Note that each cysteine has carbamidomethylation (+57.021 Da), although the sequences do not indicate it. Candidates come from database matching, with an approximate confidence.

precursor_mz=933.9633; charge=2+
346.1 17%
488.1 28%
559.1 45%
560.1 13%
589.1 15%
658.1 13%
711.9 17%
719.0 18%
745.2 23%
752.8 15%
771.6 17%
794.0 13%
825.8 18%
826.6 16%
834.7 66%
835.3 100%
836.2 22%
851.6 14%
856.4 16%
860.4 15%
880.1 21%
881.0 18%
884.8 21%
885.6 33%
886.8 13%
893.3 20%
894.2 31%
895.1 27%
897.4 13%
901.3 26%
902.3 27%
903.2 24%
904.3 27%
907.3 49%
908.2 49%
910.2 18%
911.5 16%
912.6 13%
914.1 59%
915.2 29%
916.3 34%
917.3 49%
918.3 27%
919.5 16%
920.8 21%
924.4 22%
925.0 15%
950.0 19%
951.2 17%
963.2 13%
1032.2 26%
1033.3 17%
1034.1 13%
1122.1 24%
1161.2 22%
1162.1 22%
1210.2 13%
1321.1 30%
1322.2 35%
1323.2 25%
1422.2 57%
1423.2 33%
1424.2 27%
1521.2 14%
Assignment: VVFVTCEDGDSVADLLK
ID confidence: 0.99
Elemental formula: C81H131N19O29S
Precursor mass error: +2.1 ppm
Explained intensity: 39%
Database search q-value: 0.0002
Neutral mass: 1865.912 Da
Fragment assignments: 488.1 y4 | 559.1 y5 | 658.1 y6 | 745.2 y7 | 860.4 y8 | 917.3 y9 | 1032.2 y10 | 1161.2 y11 | 1321.1 y12 | 1422.2 y13 | 711.9 y13(2+) | 834.7 y15(2+) | 346.1 b3 | 835.3 b7 | 925.0 precursor-H2O(2+) | 560.1 y5 13C | 836.2 b7 13C | 918.3 y9 13C | 1033.3 y10 13C | 1423.2 y13 13C

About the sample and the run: The proteins were cleaved with trypsin. Which fragmentation method? CID. Fragment tolerance: 0.5 m/z.